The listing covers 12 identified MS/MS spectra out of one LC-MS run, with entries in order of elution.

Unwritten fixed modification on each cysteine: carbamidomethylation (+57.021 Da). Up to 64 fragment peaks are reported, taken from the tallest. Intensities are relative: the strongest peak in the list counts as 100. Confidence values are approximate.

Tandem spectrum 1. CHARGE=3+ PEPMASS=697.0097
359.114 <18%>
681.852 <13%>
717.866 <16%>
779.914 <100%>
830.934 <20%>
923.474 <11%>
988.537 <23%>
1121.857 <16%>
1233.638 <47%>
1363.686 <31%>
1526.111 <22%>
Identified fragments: 988.537 y9 | 1233.638 y12 | 681.852 y13 2+ | 779.914 y15 2+ | 923.474 y18 2+ | 359.114 b3
Sequence: DQDATPVESSAAVETSTRPK
Estimated confidence: 90%
Could also be: none
Modifications: none
Molecular formula: C85H141N25O36
Share of listed intensity explained: 67%
Observed mass: 2088.007 Da

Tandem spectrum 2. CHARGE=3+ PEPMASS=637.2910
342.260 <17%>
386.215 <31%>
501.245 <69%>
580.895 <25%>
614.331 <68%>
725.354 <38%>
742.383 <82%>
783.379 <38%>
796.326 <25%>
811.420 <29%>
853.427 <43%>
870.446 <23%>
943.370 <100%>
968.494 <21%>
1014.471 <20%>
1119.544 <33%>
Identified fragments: 386.215 y3 | 501.245 y4 | 614.331 y5 | 742.383 y6 | 870.446 y7 | 943.370 b9 | 725.354 y6-NH3 | 853.427 y7-NH3 | 796.326 b8-H2O
Sequence: [-17.0265]-QDDTGAKDEPQQLDNPR
Estimated confidence: 90%
Could also be: none
Modifications: cyclisation to pyroglutamate on the N-terminus
Molecular formula: C77H120N24O33
Share of listed intensity explained: 72%
Observed mass: 1908.851 Da

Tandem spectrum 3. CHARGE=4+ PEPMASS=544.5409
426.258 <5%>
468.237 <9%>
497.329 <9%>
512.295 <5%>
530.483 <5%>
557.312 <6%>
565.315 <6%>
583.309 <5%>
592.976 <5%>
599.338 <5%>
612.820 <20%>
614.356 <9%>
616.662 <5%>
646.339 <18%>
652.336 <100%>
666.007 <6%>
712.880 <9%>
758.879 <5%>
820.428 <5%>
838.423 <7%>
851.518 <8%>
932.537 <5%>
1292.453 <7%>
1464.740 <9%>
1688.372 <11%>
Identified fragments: 851.518 y7 | 426.258 y7 2+ | 612.820 y11 2+ | 712.880 y13 2+ | 565.315 b5 | 838.423 b7
Sequence: VRPDPWSLSDGNPEKPKPR
Estimated confidence: 90%
Could also be: none
Modifications: none
Molecular formula: C96H151N29O29
Share of listed intensity explained: 19%
Observed mass: 2174.134 Da

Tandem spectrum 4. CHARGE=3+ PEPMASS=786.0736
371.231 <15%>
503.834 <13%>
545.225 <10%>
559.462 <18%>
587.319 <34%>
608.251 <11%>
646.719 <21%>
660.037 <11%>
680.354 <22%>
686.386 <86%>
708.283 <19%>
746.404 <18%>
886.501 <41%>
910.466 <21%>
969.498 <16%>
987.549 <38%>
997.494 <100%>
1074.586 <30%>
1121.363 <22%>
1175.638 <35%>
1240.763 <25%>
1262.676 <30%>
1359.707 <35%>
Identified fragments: 587.319 y5 | 686.386 y6 | 886.501 y8 | 987.549 y9 | 1074.586 y10 | 1175.638 y11 | 1262.676 y12 | 1359.707 y13 | 680.354 y13 2+ | 910.466 b9 | 997.494 b10 | 969.498 a10 | 545.225 int PSDSAS
Sequence: KPQVPSDSASPSTSTTVVSEPVR
Estimated confidence: 90%
Could also be: none
Modifications: none
Molecular formula: C99H166N28O38
Share of listed intensity explained: 74%
Observed mass: 2355.199 Da

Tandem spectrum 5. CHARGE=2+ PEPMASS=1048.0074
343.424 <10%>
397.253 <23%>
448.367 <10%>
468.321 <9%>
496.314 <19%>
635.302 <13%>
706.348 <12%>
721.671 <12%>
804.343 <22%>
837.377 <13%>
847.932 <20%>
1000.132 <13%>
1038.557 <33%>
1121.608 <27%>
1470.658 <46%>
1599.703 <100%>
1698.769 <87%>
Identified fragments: 635.302 y6 | 1470.658 y15 | 1599.703 y16 | 1698.769 y17 | 496.314 b5 | 468.321 a5
Sequence: VPTVVESSSSSTVEASNSAEK
Estimated confidence: 90%
Could also be: none
Modifications: none
Molecular formula: C85H143N23O38
Share of listed intensity explained: 58%
Taxon: Arabidopsis thaliana
Observed mass: 2094.000 Da

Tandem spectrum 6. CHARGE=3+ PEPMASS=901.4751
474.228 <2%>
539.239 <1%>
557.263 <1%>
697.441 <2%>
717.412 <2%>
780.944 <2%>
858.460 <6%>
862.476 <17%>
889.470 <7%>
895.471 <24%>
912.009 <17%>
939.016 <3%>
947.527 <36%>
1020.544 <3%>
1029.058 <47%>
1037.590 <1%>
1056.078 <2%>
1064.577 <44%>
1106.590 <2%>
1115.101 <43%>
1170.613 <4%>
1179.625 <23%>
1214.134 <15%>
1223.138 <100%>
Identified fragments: 697.441 y6 | 780.944 y13 2+ | 862.476 y14 2+ | 912.009 y15 2+ | 947.527 y16 2+ | 1029.058 y17 2+ | 1064.577 y18 2+ | 1115.101 y19 2+ | 1179.625 y20 2+ | 1223.138 y21 2+ | 858.460 y22 3+ | 1037.590 y9-NH3 | 939.016 y16-NH3 2+ | 1020.544 y17-NH3 2+ | 1106.590 y19-NH3 2+ | 1170.613 y20-H2O 2+ | 1214.134 y21-H2O 2+ | 557.263 b5-H2O | 895.471 p-H2O 3+
Sequence: EKSETAYAVYQQHLSNRPVNVLR
Estimated confidence: 90%
Could also be: none
Modifications: none
Molecular formula: C118H188N36O37
Share of listed intensity explained: 97%
Observed mass: 2701.403 Da

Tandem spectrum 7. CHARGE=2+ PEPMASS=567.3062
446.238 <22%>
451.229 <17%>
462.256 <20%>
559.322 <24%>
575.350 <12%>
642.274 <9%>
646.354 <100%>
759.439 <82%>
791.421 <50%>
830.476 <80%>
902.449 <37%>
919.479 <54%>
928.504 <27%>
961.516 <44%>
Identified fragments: 446.238 y4 | 559.322 y5 | 646.354 y6 | 759.439 y7 | 830.476 y8 | 961.516 y9
Sequence: ATMALSLAEAR
Estimated confidence: 99%
Could also be: none
Modifications: none
Molecular formula: C47H84N14O16S
Share of listed intensity explained: 61%
Observed mass: 1132.598 Da

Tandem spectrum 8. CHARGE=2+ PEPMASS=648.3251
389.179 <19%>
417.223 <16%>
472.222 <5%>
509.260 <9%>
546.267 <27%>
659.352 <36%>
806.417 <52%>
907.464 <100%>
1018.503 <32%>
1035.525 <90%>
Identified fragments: 417.223 y4 | 546.267 y5 | 659.352 y6 | 806.417 y7 | 907.464 y8 | 1035.525 y9 | 389.179 b3 | 1018.503 y9-NH3 | 509.260 y9-H2O 2+ | 472.222 b4-H2O
Sequence: M[+15.9949]LQTFLEANGR
Estimated confidence: 99%
Could also be: none
Modifications: oxidation on M1
Molecular formula: C55H90N16O18S
Share of listed intensity explained: 100%
Taxon: Arabidopsis thaliana
Observed mass: 1294.636 Da

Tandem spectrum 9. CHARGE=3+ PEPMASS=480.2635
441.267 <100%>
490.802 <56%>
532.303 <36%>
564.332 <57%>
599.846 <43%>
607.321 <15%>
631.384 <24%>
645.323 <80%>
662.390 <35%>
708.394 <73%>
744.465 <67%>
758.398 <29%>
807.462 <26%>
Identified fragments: 631.384 y5 | 744.465 y6 | 441.267 y7 2+ | 490.802 y8 2+ | 564.332 y9 2+ | 599.846 y10 2+
Sequence: [-17.0265]-QEAFVHLQDLKK
Estimated confidence: 99%
Could also be: none
Modifications: cyclisation to pyroglutamate on the N-terminus
Molecular formula: C66H103N17O19
Share of listed intensity explained: 54%
Observed mass: 1437.769 Da

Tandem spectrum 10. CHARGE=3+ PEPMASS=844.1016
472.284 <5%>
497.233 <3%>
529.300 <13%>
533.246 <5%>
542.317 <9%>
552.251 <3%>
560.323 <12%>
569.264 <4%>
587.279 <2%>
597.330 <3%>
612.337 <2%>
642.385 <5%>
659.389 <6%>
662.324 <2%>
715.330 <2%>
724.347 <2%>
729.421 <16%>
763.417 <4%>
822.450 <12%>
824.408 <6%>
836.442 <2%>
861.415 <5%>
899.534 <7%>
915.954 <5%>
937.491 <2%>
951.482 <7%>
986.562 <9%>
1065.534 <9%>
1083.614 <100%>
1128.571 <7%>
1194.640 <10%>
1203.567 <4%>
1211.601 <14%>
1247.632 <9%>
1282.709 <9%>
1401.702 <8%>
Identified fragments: 472.284 y4 | 529.300 y5 | 642.385 y6 | 729.421 y7 | 899.534 y9 | 986.562 y10 | 1083.614 y11 | 542.317 y11 2+ | 1282.709 y13 | 587.279 b6 | 1194.640 y12-NH3 | 597.330 y12-H2O 2+ | 569.264 b6-H2O | 662.324 int PQTTSF
Sequence: NLNGSTPQTTSFAQPSGISLGPDLK
Estimated confidence: 90%
Could also be: none
Modifications: none
Molecular formula: C109H176N30O39
Share of listed intensity explained: 60%
Observed mass: 2529.283 Da

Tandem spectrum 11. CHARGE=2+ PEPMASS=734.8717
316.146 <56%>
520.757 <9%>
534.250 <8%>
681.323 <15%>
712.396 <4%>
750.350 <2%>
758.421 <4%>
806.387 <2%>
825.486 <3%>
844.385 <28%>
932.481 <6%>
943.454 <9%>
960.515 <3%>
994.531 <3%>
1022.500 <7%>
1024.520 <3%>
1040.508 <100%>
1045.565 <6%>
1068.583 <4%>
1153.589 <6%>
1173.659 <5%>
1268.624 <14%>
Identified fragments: 534.250 y6 | 681.323 y7 | 844.385 y8 | 943.454 y9 | 1040.508 y10 | 520.757 y10 2+ | 1153.589 y11 | 1268.624 y12 | 316.146 b3 | 1022.500 y10-H2O
Sequence: SLDLPVYFGDAGSK
Estimated confidence: 99%
Could also be: none
Modifications: none
Molecular formula: C67H101N15O22
Share of listed intensity explained: 85%
Observed mass: 1467.729 Da

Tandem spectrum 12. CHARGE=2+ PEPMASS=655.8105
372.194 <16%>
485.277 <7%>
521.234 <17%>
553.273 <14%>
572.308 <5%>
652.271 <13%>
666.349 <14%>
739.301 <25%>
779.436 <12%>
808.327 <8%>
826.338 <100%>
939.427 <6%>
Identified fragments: 521.234 y5 | 652.271 y6 | 739.301 y7 | 826.338 y8 | 939.427 y9 | 372.194 b3 | 485.277 b4 | 572.308 b5 | 808.327 y8-H2O
Sequence: [-17.0265]-QFLISSMSGDSR
Estimated confidence: 90%
Could also be: none
Modifications: cyclisation to pyroglutamate on the N-terminus
Molecular formula: C55H87N15O20S
Share of listed intensity explained: 83%
Observed mass: 1309.606 Da

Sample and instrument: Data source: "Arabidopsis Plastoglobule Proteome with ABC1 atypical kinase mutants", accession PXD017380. Organism of origin: Arabidopsis thaliana. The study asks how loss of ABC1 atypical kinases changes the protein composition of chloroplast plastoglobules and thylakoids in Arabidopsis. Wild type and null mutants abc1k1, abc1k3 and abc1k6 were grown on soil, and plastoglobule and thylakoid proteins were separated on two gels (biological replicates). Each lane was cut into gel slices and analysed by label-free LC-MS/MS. Sample conditions: strain: Col-0; time: 2.5 weeks growth; medium: soil, 16 hour photoperiod. enzyme=trypsin. The experiment used Q Exactive as its mass spectrometer.